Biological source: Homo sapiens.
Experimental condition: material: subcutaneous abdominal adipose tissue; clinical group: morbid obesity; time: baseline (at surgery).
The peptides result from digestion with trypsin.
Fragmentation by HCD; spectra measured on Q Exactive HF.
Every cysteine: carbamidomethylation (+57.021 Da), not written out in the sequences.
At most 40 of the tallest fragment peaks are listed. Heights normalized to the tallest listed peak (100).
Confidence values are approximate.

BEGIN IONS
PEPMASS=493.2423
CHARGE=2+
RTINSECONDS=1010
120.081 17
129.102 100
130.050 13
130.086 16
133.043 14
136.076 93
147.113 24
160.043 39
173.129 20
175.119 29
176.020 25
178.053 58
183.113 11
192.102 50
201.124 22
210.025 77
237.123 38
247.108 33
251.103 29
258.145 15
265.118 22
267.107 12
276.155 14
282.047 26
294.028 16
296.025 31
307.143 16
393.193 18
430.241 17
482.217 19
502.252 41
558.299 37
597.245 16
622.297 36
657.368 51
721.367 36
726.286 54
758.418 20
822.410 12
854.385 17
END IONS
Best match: YTVQTM(+15.99)AR
Reliability: high, 99%
Modified residues: oxidation on M6; Elemental formula: C41H68N12O14S; Calculated monoisotopic mass: 984.4699 Da; Precursor error: +0.2 ppm; Intensity explained: 36%; Cleavages seen: 5 of 7; Order taken from the database: Q4-T5, M6-A7
Ion assignments:
- 136.076: Imm-Y
- 175.119: y1
- 237.123: a2
- 247.108: b2-H2O
- 265.118: b2
- 393.193: y3
- 430.241: y4-CH4SO
- 558.299: y5-CH4SO
- 622.297: y5
- 657.368: y6-CH4SO
- 721.367: y6
- 758.418: y7-CH4SO
- 822.410: y7